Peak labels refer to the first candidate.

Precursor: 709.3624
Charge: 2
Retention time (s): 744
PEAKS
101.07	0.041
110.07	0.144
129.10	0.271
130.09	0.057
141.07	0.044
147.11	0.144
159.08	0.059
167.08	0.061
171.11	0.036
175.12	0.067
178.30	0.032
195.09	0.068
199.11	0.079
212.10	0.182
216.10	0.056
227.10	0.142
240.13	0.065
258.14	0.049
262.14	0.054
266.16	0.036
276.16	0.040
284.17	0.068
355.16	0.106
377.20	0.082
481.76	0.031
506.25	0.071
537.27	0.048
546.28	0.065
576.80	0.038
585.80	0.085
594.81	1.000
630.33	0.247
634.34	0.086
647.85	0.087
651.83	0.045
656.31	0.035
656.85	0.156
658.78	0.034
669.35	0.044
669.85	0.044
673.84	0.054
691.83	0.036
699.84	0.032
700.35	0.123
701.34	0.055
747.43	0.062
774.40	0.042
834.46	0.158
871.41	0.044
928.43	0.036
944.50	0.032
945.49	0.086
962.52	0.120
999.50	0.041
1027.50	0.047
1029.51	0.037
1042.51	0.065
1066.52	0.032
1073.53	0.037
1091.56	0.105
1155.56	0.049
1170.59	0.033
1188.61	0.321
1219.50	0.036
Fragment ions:
- 101.07: immonium Q
- 129.10: y1-H2O+
- 130.09: y1-NH3+
- 141.07: b2-H2O+
- 147.11: y1+
- 159.08: b2+
- 199.11: PE-CO internal
- 212.10: b3-H2O+
- 216.10: QS internal
- 227.10: PE internal
- 258.14: y2-H2O+
- 276.16: y2+
- 355.16: PEQ internal
- 377.20: y3+
- 481.76: y8++
- 506.25: y4+
- 546.28: y9++
- 585.80: y10-H2O++
- 594.81: y10++
- 630.33: y11++
- 634.34: y5+
- 673.84: y12++
- 747.43: y6+
- 834.46: y7+
- 944.50: y8-H2O+
- 945.49: y8-NH3+
- 962.52: y8+
- 1091.56: y9+
- 1170.59: y10-H2O+
- 1188.61: y10+
Assignment: ASAPEQSLKETEK [0.99]
Formula: C59H100N16O24
Share of listed intensity explained: 68%
Observed mass: 1416.710 Da

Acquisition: The biological source of the sample is Homo sapiens. Conditions of this sample: material: sperm; extract: acid-extracted protamines, gel bands of protamine 1 and 2. Cleaved with trypsin. MS used: Orbitrap Fusion Lumos.